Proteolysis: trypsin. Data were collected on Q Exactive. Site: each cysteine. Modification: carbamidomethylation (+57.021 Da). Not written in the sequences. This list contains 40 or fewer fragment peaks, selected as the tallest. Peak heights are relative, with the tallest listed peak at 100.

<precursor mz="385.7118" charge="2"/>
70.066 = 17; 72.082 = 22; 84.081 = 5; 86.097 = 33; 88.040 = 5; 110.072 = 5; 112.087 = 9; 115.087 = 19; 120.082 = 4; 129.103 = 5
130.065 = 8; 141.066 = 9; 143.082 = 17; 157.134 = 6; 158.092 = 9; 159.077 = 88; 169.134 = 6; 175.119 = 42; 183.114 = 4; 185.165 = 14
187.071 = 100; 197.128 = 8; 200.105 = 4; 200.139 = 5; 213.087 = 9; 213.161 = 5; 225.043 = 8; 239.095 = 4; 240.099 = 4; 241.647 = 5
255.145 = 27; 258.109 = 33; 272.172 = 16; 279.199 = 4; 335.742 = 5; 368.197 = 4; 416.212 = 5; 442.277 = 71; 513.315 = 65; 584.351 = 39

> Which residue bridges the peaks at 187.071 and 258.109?
The match is alanine (A): gap 71.038, residue mass 71.037.

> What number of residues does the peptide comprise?
Peptide length = 8 residues.

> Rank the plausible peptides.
{"DAAAGLPR": "very high, 99%"}

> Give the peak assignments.
70.066 (Imm-P), 86.097 (Imm-L/I), 88.040 (a1), 112.087 (Imm-R-NH3), 115.087 (internal-AA-CO), 143.082 (internal-AA), 158.092 (y1-NH3), 159.077 (a2), 175.119 (y1), 187.071 (b2), 200.105 (internal-AAG), 240.099 (b3-H2O), 255.145 (y2-NH3), 258.109 (b3), 272.172 (y2), 442.277 (y4), 513.315 (y5), 584.351 (y6)

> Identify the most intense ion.
The ion b2 gives the peak at m/z 187.071; it corresponds to the first 2 residues (DA), charge 1+.